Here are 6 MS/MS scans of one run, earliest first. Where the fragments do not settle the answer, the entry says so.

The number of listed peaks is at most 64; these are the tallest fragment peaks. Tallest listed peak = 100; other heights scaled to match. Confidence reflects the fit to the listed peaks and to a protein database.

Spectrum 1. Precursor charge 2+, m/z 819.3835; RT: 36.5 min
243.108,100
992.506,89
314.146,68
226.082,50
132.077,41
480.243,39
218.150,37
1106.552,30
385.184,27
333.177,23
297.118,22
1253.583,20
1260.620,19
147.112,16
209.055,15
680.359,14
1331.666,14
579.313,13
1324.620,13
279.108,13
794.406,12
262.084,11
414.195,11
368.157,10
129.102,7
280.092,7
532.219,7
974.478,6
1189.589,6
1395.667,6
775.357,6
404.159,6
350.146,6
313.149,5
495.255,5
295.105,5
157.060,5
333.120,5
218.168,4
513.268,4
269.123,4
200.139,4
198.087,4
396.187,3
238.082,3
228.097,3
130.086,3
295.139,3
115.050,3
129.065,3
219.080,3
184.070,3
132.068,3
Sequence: no reliable match

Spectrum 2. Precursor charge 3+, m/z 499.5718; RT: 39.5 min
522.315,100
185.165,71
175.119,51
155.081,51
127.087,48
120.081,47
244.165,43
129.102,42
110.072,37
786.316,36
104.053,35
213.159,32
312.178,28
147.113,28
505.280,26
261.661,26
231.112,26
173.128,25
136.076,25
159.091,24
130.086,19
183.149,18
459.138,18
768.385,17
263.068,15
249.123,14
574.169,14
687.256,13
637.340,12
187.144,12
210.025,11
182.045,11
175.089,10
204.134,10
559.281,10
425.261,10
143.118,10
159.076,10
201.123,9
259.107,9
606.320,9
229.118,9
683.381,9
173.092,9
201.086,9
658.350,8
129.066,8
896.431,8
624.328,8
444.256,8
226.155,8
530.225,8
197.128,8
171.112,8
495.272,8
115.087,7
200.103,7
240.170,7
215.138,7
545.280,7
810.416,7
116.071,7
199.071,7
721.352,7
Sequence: GPIDM(+15.99)AQMDPIHR
Assignment confidence: firm
PTMs: oxidation on M5; Precursor error: +1.6 ppm; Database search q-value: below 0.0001; Organism: Phaeocystis antarctica; Order not fixed by the main ion series: G1-P2, I3-M5
Annotated peaks: 522.32: y4, 175.12: y1, 155.08: b2, 127.09: a2, 110.07: imm H, 104.05: imm M, 312.18: y2, 261.66: y4^2+, 768.39: y6, 637.34: y5, 425.26: y3, 896.43: y7, 530.23: b5, 240.17: a3

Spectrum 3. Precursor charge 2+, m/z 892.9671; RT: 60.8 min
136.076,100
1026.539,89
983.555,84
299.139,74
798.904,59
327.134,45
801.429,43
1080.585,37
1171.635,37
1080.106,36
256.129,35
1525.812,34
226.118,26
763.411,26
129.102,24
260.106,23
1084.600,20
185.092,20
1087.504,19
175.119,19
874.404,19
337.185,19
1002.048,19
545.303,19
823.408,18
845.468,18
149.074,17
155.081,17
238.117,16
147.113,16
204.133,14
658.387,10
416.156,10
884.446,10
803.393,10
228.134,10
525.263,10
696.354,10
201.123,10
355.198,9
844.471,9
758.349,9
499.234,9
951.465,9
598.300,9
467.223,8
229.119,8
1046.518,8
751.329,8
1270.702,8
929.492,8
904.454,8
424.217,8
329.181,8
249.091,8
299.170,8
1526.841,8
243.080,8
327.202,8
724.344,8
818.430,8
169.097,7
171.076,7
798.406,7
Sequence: no confident match

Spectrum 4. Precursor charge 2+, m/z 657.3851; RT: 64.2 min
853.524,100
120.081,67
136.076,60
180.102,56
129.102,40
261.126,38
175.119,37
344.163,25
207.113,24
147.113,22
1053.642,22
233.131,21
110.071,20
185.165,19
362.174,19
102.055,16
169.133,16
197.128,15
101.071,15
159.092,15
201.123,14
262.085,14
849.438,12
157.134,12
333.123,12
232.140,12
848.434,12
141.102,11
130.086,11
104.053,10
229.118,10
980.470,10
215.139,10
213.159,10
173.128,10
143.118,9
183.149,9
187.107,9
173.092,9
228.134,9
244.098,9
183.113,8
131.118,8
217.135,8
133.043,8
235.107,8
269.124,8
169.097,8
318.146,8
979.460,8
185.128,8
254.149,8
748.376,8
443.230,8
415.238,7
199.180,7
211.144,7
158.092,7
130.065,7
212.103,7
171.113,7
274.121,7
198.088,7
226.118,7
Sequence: LM(+15.99)TVPLVQGALR
Assignment confidence: good
PTMs: oxidation on M2; Precursor error: +1.5 ppm; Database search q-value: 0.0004; Order not fixed by the main ion series: L1-M2, P5-L11
Annotated peaks: 853.52: y8, 261.13: b2, 175.12: y1, 344.16: b3-H2O, 1053.64: y10, 233.13: a2, 362.17: b3, 197.13: b2-CH4SO, 101.07: imm Q, 104.05: imm M, 443.23: b4-H2O, 158.09: y1-NH3

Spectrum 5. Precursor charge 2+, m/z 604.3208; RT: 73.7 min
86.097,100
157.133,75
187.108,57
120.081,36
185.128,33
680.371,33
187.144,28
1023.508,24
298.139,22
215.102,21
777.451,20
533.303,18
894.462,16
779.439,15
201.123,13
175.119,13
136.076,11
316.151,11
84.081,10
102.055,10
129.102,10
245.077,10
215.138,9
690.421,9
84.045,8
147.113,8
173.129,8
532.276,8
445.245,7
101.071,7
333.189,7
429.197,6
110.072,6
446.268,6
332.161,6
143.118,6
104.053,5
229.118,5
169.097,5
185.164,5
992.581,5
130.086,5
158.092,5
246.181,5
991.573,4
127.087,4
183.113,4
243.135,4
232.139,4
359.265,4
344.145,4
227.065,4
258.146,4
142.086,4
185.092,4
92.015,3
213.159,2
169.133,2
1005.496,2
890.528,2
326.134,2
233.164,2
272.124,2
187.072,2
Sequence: not identified

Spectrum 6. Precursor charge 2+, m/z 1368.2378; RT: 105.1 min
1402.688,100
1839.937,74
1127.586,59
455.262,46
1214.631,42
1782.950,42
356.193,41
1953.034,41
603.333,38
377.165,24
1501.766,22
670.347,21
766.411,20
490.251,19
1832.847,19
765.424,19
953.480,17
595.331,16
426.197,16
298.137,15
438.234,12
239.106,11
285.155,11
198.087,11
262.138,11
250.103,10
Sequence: no confident match

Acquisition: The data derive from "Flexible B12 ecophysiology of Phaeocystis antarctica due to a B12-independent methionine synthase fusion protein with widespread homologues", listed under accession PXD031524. Origin (species): Phaeocystis antarctica. The study examines how the Antarctic haptophyte Phaeocystis antarctica responds to a matrix of iron and vitamin B12 conditions, testing whether it requires B12. Cultures were analysed by label-free shotgun proteomics with proteogenomics, which detected a B12-independent methionine synthase fusion protein (MetE-fusion). The digesting enzyme was trypsin. The experiment used Q Exactive as its mass spectrometer.